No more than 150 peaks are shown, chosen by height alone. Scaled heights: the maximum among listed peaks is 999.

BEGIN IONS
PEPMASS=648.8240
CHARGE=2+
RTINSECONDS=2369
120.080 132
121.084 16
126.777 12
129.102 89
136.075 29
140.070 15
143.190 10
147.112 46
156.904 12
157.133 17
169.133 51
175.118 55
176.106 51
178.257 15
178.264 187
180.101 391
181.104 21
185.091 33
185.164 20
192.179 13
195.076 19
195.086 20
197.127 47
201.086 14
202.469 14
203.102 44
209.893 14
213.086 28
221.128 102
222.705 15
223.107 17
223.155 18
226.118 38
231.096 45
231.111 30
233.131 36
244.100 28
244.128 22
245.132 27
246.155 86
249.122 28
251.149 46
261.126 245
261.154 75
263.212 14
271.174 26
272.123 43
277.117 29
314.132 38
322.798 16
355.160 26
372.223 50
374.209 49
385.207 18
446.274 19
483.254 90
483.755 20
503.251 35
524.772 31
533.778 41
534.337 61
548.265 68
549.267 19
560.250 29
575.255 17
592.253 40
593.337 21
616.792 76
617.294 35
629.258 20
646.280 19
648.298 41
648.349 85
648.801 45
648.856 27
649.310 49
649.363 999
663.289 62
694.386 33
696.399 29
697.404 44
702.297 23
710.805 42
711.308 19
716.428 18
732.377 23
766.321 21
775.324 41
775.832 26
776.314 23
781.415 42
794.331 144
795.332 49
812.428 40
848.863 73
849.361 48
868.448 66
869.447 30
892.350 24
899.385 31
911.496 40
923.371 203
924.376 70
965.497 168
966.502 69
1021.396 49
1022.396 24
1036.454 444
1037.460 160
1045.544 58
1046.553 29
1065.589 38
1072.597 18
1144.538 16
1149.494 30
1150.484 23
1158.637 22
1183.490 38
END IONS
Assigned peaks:
175.118 y1 +R
446.274 y4 +TGI
593.337 y5 +F
694.386 y6 +T
781.415 y7 +S
868.448 y8 +S
965.497 y9 +P
483.254 y9²⁺
533.778 y10²⁺ +T
231.096 b2 +ET
271.174 y2-NH3
524.772 y10-H2O²⁺
213.086 b2-H2O
314.132 b3-H2O
203.102 a2
120.080 F immonium
121.084 F immonium 13C
483.755 y9²⁺ 13C
869.447 y8 13C
966.502 y9 13C
Possible sequences:
#1 ETTPSSTFTGIR (confident)
Mods: none | Chemical formula: C55H89N15O21 | Theoretical neutral mass: 1295.6357 Da | Matched intensity: 15% | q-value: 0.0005 | Neutral mass: 1295.633 Da | Stretches of unproven order: E1-T2, T9-I11

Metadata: Peptides were generated by digestion with trypsin. Spectra were acquired by HCD fragmentation; the instrument was Orbitrap Fusion Lumos.